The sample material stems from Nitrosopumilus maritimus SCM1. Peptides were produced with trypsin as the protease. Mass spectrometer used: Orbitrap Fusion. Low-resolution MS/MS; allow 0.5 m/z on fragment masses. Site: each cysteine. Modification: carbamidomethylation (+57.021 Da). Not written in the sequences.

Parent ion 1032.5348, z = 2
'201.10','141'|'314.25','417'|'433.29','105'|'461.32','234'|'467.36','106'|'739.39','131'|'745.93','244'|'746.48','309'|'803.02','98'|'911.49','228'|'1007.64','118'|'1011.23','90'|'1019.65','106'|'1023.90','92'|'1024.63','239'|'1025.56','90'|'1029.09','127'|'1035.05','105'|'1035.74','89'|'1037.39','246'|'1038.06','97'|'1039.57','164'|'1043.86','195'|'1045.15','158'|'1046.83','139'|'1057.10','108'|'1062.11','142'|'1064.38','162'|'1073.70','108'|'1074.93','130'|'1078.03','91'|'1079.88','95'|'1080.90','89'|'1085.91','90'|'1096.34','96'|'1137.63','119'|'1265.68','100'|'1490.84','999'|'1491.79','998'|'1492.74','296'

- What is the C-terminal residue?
  R, arginine.

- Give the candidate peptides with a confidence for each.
  AELFLPGAQIIGDAMTFNR [99%]

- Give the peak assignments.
  739.39 → y6
911.49 → y8
1024.63 → y9
1137.63 → y10
1265.68 → y11
1490.84 → y14
745.93 → y14(2+)
201.10 → b2
314.25 → b3
461.32 → b4
433.29 → a4
1023.90 → precursor-H2O(2+)
1025.56 → y9 M+1
1491.79 → y14 M+1